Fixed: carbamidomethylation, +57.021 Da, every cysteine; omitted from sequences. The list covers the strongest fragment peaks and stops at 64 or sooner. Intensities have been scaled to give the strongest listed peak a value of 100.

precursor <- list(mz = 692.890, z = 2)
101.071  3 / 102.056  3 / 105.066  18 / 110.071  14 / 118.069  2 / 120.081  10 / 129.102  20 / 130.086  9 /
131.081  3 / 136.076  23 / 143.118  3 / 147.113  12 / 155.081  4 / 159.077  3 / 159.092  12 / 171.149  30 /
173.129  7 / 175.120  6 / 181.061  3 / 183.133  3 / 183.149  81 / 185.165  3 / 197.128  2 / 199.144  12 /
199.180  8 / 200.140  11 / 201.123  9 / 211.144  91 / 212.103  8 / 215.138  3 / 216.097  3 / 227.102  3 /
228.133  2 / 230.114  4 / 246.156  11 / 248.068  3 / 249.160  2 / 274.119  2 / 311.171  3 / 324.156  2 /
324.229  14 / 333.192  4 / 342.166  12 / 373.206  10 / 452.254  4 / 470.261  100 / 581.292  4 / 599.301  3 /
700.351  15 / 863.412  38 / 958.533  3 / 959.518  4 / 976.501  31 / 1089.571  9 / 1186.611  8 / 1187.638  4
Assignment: VVPLIYTEPPEK
Confidence: almost certain
Mods: none; Cleavages seen: 9 of 11; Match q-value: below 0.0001; From protein: folate gamma-glutamyl hydrolase (LOC100796947, I1M2Y6); Position in protein: 93-104; Observed mass: 1383.765 Da; Order taken from the database: P10-E11
Peak identities: 147.113 y1, 373.206 y3, 470.261 y4, 599.301 y5, 700.351 y6, 863.412 y7, 976.501 y8, 1089.571 y9, 199.144 b2, 129.102 y1-H2O, 130.086 y1-NH3, 452.254 y4-H2O, 581.292 y5-H2O, 342.166 y6-NH3^2+, 171.149 a2, 183.149 int PL-CO, 197.128 int VP, 211.144 int PL, 227.102 int EP, 324.156 int EPP, 324.229 int PLI, 102.056 E immonium, 136.076 Y immonium

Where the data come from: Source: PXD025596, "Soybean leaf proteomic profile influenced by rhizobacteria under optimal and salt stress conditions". Organism(s): Glycine max. Sample conditions: material: leaf; setting: growth chamber, vermiculite; time: 28 days after planting. The proteins were cleaved with trypsin. The instrument in this experiment was Q Exactive HF.